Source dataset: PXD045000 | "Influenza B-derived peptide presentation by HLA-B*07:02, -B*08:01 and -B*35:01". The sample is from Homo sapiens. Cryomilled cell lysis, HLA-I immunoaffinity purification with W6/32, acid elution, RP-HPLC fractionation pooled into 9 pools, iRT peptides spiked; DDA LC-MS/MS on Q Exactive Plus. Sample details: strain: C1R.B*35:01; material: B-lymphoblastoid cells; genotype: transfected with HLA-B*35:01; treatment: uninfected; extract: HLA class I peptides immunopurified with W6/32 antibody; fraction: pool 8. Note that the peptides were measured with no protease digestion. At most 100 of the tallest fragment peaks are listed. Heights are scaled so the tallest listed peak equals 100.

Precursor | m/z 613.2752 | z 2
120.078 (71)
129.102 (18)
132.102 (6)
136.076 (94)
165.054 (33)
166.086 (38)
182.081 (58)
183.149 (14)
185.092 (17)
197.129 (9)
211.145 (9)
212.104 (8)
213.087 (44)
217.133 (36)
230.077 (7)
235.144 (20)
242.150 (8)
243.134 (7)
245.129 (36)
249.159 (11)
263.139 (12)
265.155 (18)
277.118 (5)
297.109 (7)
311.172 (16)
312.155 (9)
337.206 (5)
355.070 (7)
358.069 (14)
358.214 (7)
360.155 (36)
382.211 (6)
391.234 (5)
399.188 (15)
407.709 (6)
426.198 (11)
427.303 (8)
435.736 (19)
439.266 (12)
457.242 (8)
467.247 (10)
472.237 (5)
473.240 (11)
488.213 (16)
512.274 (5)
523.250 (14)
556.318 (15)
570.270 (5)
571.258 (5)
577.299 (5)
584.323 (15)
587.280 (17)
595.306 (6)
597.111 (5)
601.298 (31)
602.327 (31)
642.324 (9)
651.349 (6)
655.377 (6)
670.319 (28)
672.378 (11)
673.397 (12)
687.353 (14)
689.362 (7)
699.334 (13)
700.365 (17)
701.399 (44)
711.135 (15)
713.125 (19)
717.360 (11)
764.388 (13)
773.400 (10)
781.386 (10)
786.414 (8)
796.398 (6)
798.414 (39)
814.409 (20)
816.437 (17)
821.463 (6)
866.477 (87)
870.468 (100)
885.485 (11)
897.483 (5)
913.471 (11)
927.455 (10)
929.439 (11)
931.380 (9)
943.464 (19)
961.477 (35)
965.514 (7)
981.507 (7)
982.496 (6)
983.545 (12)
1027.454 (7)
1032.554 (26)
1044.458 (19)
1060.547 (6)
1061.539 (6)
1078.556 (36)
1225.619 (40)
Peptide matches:
* IPFDQVNDDY [99%]
Formula: C55H76N12O20 | Calculated monoisotopic mass: 1224.5299 Da | Intensity explained: 18% | Cleavages seen: 8 of 9 | From protein: Glucosidase 2 subunit beta (PRKCSH, P14314) | Taxon: Homo sapiens | Residues whose order the peaks leave open: I1-P2
Labelled peaks: 136.076 (immonium Y); 182.081 (y1); 601.298 (b5); 814.409 (b7); 1044.458 (b9); 700.365 (b6); 183.149 (a2); 473.240 (b4); 929.439 (b8); 211.145 (b2); 786.414 (a7); 358.214 (b3); 297.109 (y2); 796.398 (b7-H2O)
Probable co-eluting peptide: FPDPNVKYVF (2+), giving 166.086 (y1); 245.129 (b2); 265.155 (y2); 360.155 (b3); 556.318 (y4); 655.377 (y5); 670.319 (b6); 798.414 (b7); 866.477 (y7); 961.477 (b8); 981.507 (y8); 1060.547 (b9); 1078.556 (y9)